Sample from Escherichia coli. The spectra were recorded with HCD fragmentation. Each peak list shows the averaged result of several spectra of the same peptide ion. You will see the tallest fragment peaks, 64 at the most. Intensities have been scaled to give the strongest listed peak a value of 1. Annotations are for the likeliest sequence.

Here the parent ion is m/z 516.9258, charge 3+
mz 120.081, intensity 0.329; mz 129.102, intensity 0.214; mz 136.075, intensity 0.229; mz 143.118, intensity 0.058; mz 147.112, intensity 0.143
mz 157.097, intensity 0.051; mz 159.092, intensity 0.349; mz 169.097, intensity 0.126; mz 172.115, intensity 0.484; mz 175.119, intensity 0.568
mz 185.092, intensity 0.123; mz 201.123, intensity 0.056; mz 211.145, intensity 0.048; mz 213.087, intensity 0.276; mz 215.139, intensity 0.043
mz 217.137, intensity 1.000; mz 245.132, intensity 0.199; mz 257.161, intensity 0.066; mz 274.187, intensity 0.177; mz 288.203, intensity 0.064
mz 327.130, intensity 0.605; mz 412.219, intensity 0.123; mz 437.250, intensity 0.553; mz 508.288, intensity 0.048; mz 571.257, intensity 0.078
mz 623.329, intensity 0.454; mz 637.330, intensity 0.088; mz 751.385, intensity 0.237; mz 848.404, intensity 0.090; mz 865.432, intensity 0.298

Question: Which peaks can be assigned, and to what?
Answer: 175.119 y1 +R | 274.187 y2 +V | 437.250 y3 +Y | 623.329 y4 +W | 751.385 y5 +Q | 865.432 y6 +N | 245.132 b2 +ML | 571.257 b5 +PDN | 257.161 y2-NH3 | 848.404 y6-NH3 | 217.137 a2 | 185.092 int PD-CO | 211.145 int LP | 213.087 int PD | 327.130 int PDN | 136.075 imm(Y) | 159.092 imm(W)

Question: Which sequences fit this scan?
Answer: MLPDNINQWYVR
Estimated confidence: 0.99

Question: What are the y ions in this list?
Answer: y1, y2, y3, y4, y5 and y6.

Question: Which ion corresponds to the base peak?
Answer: The peak at m/z 217.137 is the ion a2, which here means the first 2 residues (ML), charge 1+, minus CO.

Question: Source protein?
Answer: Multidrug resistance protein MdtF (mdtF, P37637), residues 779 to 790.